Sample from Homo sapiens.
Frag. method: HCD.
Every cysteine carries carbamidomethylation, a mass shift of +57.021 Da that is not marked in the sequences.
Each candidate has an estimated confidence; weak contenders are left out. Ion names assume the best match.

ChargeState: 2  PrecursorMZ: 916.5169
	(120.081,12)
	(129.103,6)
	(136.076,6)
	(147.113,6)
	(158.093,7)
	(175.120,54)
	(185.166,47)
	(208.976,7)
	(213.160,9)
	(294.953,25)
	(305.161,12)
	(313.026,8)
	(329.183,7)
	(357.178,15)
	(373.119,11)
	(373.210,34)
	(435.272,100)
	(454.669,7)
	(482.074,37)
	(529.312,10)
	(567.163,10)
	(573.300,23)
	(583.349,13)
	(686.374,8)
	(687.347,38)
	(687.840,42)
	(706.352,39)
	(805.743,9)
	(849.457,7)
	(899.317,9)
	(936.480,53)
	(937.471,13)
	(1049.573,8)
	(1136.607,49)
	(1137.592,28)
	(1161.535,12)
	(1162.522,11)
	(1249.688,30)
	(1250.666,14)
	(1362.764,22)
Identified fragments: 175.120 is y1, 573.300 is y5, 686.374 is y6, 849.457 is y7, 936.480 is y8, 1049.573 is y9, 1136.607 is y10, 1249.688 is y11, 1362.764 is y12, 357.178 is b4, 583.349 is b6, 158.093 is y1-NH3, 329.183 is a4, 136.076 is imm. Y
Likeliest peptide: AVGEILLSLSYLPTAER (0.99)
Modifications: none
Formula: C83H138N20O26
Calculated monoisotopic mass: 1831.0091 Da
Explained intensity: 35%
Backbone bonds with an ion: 10 of 16
Protein match: Synaptotagmin-12 (SYT12, Q8IV01)
Protein positions: 283-299
Protein's organism: Homo sapiens
Residues the ladder does not order: A1-E4, P13-E16